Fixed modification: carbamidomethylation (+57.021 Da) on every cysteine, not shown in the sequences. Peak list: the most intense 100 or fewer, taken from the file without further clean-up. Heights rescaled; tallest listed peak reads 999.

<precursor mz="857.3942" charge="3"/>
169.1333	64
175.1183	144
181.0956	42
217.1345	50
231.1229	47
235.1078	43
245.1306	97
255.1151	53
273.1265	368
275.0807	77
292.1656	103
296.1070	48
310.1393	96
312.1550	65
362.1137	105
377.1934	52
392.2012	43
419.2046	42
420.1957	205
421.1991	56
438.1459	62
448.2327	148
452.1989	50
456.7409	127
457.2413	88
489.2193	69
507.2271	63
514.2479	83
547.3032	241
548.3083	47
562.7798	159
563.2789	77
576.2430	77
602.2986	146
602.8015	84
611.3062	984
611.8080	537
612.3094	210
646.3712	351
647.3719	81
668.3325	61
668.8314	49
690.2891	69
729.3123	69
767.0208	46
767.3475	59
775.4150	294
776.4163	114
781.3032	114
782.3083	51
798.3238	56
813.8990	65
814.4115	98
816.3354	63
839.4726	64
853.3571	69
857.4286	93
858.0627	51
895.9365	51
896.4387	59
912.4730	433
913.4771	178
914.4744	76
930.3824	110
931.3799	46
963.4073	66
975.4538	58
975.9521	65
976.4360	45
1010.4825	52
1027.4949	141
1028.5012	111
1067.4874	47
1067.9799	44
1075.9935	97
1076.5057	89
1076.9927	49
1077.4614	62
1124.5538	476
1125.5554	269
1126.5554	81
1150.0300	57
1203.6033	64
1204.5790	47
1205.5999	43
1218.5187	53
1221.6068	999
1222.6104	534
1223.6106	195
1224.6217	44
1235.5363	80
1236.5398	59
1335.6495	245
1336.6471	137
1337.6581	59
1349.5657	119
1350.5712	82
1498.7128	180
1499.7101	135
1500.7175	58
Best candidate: (fo)-LMFSNCYKYNPPDHEVVAMAR
How sure: highly likely
Mods: formylation on the N-terminus; Error: +2.2 ppm; Matched intensity: 84%; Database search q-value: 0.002; Measured neutral mass: 2569.161 Da
What each peak is: 175.12 y1, 377.19 y3, 448.23 y4, 547.30 y5, 646.37 y6, 775.42 y7, 912.47 y8, 456.74 y8++, 1027.49 y9, 1124.55 y10, 562.78 y10++, 1221.61 y11, 611.31 y11++, 1335.65 y12, 668.33 y12++, 1498.71 y13, 975.45 y16++, 1075.99 y18++, 273.13 b2, 420.20 b3, 507.23 b4, 781.30 b6, 1349.57 b10, 1010.48 y9-NH3, 1203.60 y11-H2O, 1204.58 y11-NH3, 602.30 y11-H2O++, 1067.49 y18-NH3++, 255.12 b2-H2O, 489.22 b4-H2O, 245.13 a2, 392.20 a3, 235.11 int FS, 275.08 int NC, 292.17 int YK, 310.14 int PPD, 362.11 int SNC, 438.15 int NCY, 452.20 int CYK, 576.24 int PPDHE, 421.20 b3 isotope, 457.24 y8++ isotope, 548.31 y5 isotope, 563.28 y10++ isotope, 602.80 y11-H2O++ isotope, 611.81 y11++ isotope, 612.31 y11++ 2nd isotope, 647.37 y6 isotope, 668.83 y12++ isotope, 776.42 y7 isotope, 782.31 b6 isotope, 913.48 y8 isotope, 914.47 y8 2nd isotope, 975.95 y16++ isotope, 1028.50 y9 isotope, 1067.98 y18-NH3++ isotope, 1125.56 y10 isotope, 1126.56 y10 2nd isotope, 1222.61 y11 isotope, 1223.61 y11 2nd isotope, 1224.62 y11 3rd isotope, 1336.65 y12 isotope, 1337.66 y12 2nd isotope, 1350.57 b10 isotope, 1499.71 y13 isotope, 1500.72 y13 2nd isotope

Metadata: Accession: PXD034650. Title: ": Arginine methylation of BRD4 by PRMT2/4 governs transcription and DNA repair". Sample from Homo sapiens. Sample details: strain: HEK293T; material: Myc-BRD4 immunoprecipitate gel band; genotype: overexpression of Myc-BRD4. Enzyme used for proteolysis: trypsin. Acquisition: HCD on Orbitrap Fusion Lumos.